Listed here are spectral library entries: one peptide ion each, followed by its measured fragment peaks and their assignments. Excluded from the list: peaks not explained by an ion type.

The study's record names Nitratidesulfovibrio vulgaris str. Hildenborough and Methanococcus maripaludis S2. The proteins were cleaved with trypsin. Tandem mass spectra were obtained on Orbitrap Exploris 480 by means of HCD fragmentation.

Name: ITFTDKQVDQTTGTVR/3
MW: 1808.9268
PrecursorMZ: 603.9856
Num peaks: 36
101.071 12 imm Q
120.081 42 imm F
175.120 19 y1+
187.145 74 a2+
197.129 13 b2-H2O+
215.140 55 b2+
221.129 26 int. TF-CO
244.130 17 int. DK
249.125 16 int. TF
344.199 9 b3-H2O+
345.178 7 b6-NH3++
372.704 8 y7-H2O++
375.237 7 y3+
432.261 73 y4+
473.235 7 int. TDKQ
492.246 9 int. FTDK
533.306 61 y5+
616.836 24 y11++
634.354 63 y6+
674.351 19 y12++
715.870 11 y13-H2O++
716.363 15 y13-NH3++
724.874 42 y13++
745.386 18 y7-NH3+
762.414 55 y7+
789.403 23 y14-H2O++
789.900 26 y14-NH3++
798.408 100 y14++
839.928 18 y15-H2O++
840.425 22 y15-NH3++
848.933 68 y15++
877.442 69 y8+
976.510 57 y9+
1048.531 7 b9+
1087.549 12 y10-NH3+
1104.570 47 y10+
Match confidence: 99%

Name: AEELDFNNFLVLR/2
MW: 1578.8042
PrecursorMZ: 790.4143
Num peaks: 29
102.055 17 imm E
120.081 34 imm F
173.092 34 a2+
175.119 17 y1+
201.087 65 b2+
201.124 6 int. LD-CO
215.140 12 int. EL-CO
225.124 5 int. EL-H2O
229.120 8 int. LD
243.135 8 int. EL
259.094 6 int. EE
288.204 20 y2+
330.130 45 b3+
340.150 7 int. ELD-H2O
358.162 8 int. ELD
387.272 25 y3+
443.213 5 b4+
500.357 18 y4+
558.245 9 b5+
647.428 13 y5+
761.475 21 y6+
781.404 6 precursor-H2O++
875.514 45 y7+
1005.545 5 y8-NH3+
1022.583 59 y8+
1120.585 9 y9-NH3+
1137.607 100 y9+
1250.690 37 y10+
1379.732 16 y11+
Match confidence: 99%

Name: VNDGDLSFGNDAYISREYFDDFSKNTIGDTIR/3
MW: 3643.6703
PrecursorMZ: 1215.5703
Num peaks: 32
136.076 19 imm Y
175.120 38 y1+
214.120 27 b2+
329.145 17 b3+
389.253 64 y3+
402.126 39 int. NDGD
501.193 52 b5+
561.305 34 y5+
586.282 22 a6+
614.278 15 b6+
626.338 29 y11++
683.855 40 y12++
775.428 16 y7+
889.482 43 y8+
1082.527 47 y18++
1104.600 19 y10+
1106.191 28 y29+++
1182.551 36 y31+++
1209.575 51 precursor-H2O+++
1220.608 36 y20++
1251.673 29 y11+
1256.131 57 y21++
1313.640 19 y22++
1366.709 24 y12+
1370.660 28 y23++
1390.667 16 y24-NH3++
1399.170 84 y24++
1464.719 32 y13-NH3+
1472.704 76 y25++
1507.704 24 y26-NH3++
1516.212 100 y26++
1572.751 23 y27++
Match confidence: 99%

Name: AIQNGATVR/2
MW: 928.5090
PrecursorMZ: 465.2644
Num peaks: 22
101.071 22 imm Q
157.134 70 a2+
158.092 1 y1-NH3+
175.120 13 y1+
185.129 19 b2+
242.149 4 int. IQ
243.108 4 int. QN
243.144 1 y5-H2O++
274.186 6 y2+
313.188 6 b3+
358.209 1 y3-NH3+
364.197 41 y7-H2O++
373.202 6 y7++
375.236 19 y3+
446.275 7 y4+
503.296 35 y5+
599.326 1 y6-H2O+
600.311 6 y6-NH3+
617.339 73 y6+
727.389 6 y7-H2O+
728.373 32 y7-NH3+
745.398 100 y7+
Match confidence: 99%